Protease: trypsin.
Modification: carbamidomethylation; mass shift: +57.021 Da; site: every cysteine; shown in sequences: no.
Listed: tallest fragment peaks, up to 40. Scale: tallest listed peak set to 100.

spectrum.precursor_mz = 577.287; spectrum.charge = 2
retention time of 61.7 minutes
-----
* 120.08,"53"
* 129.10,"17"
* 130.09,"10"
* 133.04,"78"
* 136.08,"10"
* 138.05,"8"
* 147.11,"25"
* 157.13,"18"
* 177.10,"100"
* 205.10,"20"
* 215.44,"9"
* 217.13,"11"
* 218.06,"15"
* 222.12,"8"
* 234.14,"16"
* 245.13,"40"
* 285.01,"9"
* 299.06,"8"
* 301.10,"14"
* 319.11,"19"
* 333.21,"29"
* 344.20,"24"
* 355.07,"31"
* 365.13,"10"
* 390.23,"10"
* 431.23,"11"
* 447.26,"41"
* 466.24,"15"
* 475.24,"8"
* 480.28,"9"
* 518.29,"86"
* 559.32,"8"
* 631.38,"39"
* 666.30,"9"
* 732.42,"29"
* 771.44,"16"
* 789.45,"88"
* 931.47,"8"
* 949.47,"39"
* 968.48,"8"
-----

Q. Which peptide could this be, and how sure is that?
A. GFCGTIAGGSVK
ID confidence: very high, 99%
Other contenders: n/a

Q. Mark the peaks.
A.
Imm-F: 120.08
y1-H2O: 129.10
y1-NH3: 130.09
Imm-C(cam): 133.04
y1: 147.11
a2: 177.10
b2: 205.10
int CG: 218.06
int CGT-H2O: 301.10
int CGT: 319.11
y3: 333.21
b3: 365.13
y4: 390.23
y5: 447.26
y10-H2O++: 466.24
y10++: 475.24
y6: 518.29
y7: 631.38
y8: 732.42
y9-H2O: 771.44
y9: 789.45
y10-H2O: 931.47
y10: 949.47

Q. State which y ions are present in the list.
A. y1, y3, y4, y5, y6, y7, y8, y9 and y10.

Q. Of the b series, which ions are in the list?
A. b2 and b3.

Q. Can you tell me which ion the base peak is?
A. The ion at m/z 177.10 is a2, corresponding to the first 2 residues (GF), charge 1+, minus CO.

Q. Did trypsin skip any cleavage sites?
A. It has none.